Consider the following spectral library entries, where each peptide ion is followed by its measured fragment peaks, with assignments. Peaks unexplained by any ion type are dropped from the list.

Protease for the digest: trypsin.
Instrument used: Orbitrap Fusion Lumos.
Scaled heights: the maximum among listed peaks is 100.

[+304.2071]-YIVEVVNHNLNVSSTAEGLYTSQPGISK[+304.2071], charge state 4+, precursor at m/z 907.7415
mz:136.075, I:9, id:immonium Y
mz:237.123, I:3, id:internal YT-CO
mz:247.106, I:3, id:internal YT-H2O
mz:265.118, I:6, id:internal YT
mz:403.257, I:22, id:y5++
mz:451.320, I:22, id:y1
mz:458.282, I:4, id:y6-H2O++
mz:538.351, I:46, id:y2
mz:581.361, I:10, id:b2
mz:629.857, I:5, id:b8++
mz:651.436, I:10, id:y3
mz:680.426, I:5, id:b3
mz:686.878, I:19, id:b9++
mz:708.459, I:14, id:y4
mz:743.418, I:16, id:b10++
mz:800.443, I:21, id:b11++
mz:805.507, I:100, id:y5
mz:809.473, I:9, id:b4
mz:849.975, I:33, id:b12++
mz:884.489, I:11, id:b13-H2O++
mz:893.489, I:10, id:b13++
mz:928.003, I:13, id:b14-H2O++
mz:978.528, I:11, id:b15-H2O++
mz:979.030, I:15, id:b15-NH3++
mz:987.534, I:8, id:b15++
mz:1007.607, I:7, id:b6
mz:1014.044, I:7, id:b16-H2O++
mz:1014.546, I:10, id:b16-NH3++
mz:1020.598, I:4, id:y7
mz:1023.058, I:6, id:b16++
mz:1087.573, I:11, id:b17++
mz:1107.071, I:6, id:b18-H2O++
mz:1116.079, I:28, id:b18++
mz:1121.647, I:10, id:b7
mz:1172.625, I:12, id:b19++
mz:1258.715, I:3, id:b8
Confidence: high

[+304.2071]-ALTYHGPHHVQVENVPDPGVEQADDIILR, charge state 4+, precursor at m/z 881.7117
mz:155.082, I:9, id:internal GP
mz:213.087, I:11, id:internal PD
mz:244.092, I:11, id:internal EN
mz:254.149, I:11, id:internal PGV
mz:288.203, I:9, id:y2
mz:383.191, I:19, id:internal PGVE
mz:401.285, I:9, id:y3
mz:466.227, I:11, id:internal PDPGV
mz:474.266, I:9, id:b6++
mz:514.370, I:17, id:y4
mz:515.947, I:27, id:b11+++
mz:548.971, I:11, id:b12+++
mz:549.303, I:22, id:b12+++ isotope
mz:590.388, I:8, id:b3
mz:591.322, I:16, id:b8++
mz:591.983, I:16, id:b13+++
mz:592.318, I:22, id:b13+++ isotope
mz:629.396, I:16, id:y5
mz:629.996, I:47, id:b14+++
mz:659.852, I:48, id:b9++
mz:663.355, I:94, id:y12++
mz:709.384, I:42, id:b10++
mz:744.424, I:18, id:y6
mz:769.397, I:13, id:y14++
mz:773.418, I:49, id:b11++
mz:815.464, I:28, id:y7
mz:822.952, I:23, id:b12++
mz:887.474, I:29, id:b13++
mz:890.511, I:13, id:b5
mz:926.498, I:11, id:y8-NH3
mz:943.521, I:29, id:y8
mz:944.493, I:100, id:b14++
mz:994.025, I:42, id:b15++
mz:1054.558, I:9, id:y9-H2O
mz:1072.564, I:53, id:y9
mz:1091.566, I:9, id:b17-NH3++
mz:1100.061, I:14, id:b17++
mz:1228.649, I:14, id:y11
mz:1325.707, I:53, id:y12
mz:1537.792, I:24, id:y14
Confidence: high